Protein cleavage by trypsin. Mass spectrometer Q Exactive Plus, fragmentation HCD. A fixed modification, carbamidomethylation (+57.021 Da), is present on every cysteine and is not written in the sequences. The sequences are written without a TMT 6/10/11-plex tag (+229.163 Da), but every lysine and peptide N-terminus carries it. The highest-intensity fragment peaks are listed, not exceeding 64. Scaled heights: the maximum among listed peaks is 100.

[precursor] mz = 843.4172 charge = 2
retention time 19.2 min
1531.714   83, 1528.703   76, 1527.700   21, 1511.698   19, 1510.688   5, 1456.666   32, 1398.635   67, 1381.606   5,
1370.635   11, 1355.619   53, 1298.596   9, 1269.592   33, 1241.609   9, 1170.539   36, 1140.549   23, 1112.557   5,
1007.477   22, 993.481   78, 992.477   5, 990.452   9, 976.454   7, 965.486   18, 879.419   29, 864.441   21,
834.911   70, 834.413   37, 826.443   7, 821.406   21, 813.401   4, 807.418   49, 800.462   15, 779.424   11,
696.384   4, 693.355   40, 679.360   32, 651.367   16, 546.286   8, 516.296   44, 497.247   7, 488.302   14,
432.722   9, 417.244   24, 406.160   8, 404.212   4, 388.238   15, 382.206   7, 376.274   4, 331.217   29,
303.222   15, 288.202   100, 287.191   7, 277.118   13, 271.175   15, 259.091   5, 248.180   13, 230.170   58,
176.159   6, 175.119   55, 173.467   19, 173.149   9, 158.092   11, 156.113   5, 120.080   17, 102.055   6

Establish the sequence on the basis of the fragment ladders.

The neutral mass of the precursor (m/z 843.4172, 2+) is 1684.820 Da.

Reading from the C-terminal end, the y series starts at water plus a proton (19.018):
y1 175.119: +156.101 = R
y2 288.202: +113.083 = L/I
y3 417.244: +129.042 = E
y4 546.286: +129.042 = E
y5 693.355: +147.069 = F
y(n) 879.419: +186.064 = a mass that would fit W, or A + D, or E + G
y(n) 1007.477: +128.058 = Q
y(n) 1170.539: +163.062 = Y
y(n) 1298.596: +128.057 = Q
y(n) 1355.619: +57.023 = G
From the last y ion to the whole peptide (MH+): 330.21 = T with the terminal +229.16

b-ion series, N-terminus onward, starting at 1.007 (a proton):
b1 331.217: +330.210 = T with the terminal +229.16
b2 388.238: +57.021 = G
b3 516.296: +128.058 = Q
b4 679.360: +163.064 = Y
b5 807.418: +128.058 = Q
b6 864.441: +57.023 = G
b7 993.481: +129.040 = E
b8 1140.549: +147.068 = F
b9 1269.592: +129.043 = E
b10 1398.635: +129.043 = E
Spacing between the final b ion and MH+ minus water: 269.18 = a mass that would fit L/I + R

Peptide: TGQYQGEFEEIR | calculated mass: 1684.826 Da. Note that the steps do not separate L from I.

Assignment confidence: very high
Ion assignments: 175.12 (y1 +R), 288.20 (y2 +I), 417.24 (y3 +E), 546.29 (y4 +E), 693.36 (y5 +F), 879.42 (y7 +GE), 1007.48 (y8 +Q), 1170.54 (y9 +Y), 1298.60 (y10 +Q), 1355.62 (y11 +G), 331.22 (b1 +T), 388.24 (b2 +G), 516.30 (b3 +Q), 679.36 (b4 +Y), 807.42 (b5 +Q), 864.44 (b6 +G), 993.48 (b7 +E), 1140.55 (b8 +F), 1269.59 (b9 +E), 1398.64 (b10 +E), 158.09 (y1-NH3), 271.18 (y2-NH3), 990.45 (y8-NH3), 976.45 (b7-NH3), 1381.61 (b10-NH3), 303.22 (a1), 488.30 (a3), 651.37 (a4), 779.42 (a5), 965.49 (a7), 1112.56 (a8), 1370.64 (a10), 834.41 (precursor-H2O^2), 834.91 (precursor-NH3^2), 259.09 (internal EE), 277.12 (internal EF), 406.16 (internal EFE), 102.06 (immonium E), 120.08 (immonium F), 230.17 (cleaved tag)